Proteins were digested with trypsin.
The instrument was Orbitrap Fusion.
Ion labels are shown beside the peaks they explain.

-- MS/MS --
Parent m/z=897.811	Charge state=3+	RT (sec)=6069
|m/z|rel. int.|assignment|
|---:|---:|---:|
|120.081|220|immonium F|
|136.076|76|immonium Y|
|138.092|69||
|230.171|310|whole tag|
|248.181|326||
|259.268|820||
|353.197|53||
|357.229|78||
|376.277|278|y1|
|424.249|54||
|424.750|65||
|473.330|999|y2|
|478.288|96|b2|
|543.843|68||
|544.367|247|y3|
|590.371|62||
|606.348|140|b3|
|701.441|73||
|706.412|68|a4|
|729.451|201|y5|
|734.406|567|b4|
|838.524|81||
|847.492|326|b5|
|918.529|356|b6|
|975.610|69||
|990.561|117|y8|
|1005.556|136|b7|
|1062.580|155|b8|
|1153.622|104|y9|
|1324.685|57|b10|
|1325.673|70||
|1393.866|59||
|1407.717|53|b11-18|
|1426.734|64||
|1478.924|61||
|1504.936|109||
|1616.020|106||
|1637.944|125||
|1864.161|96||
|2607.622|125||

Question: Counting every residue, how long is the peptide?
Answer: A total of 21 residues.

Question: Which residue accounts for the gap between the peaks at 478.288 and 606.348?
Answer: The gap equals 128.060 and corresponds to glutamine (Q), which has a residue mass of 128.059.

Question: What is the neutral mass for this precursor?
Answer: 2690.411 Da, i.e. (m/z − 1.00728) × 3.

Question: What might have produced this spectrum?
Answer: (+229.16)-TFQQLASGFDTIYGGFGQAPK(+229.16)
Chance of being right: 0.99

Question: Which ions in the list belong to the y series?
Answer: y1, y2, y3, y5, y8 and y9.

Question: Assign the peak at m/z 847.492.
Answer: mz=847.492; ion=b5; description=the first 5 residues (TFQQL), charge 1+

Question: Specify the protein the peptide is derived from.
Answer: Uncharacterized protein YyaL (yyaL, P37512), residues 188 to 208.

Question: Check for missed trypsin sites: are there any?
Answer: Zero missed sites.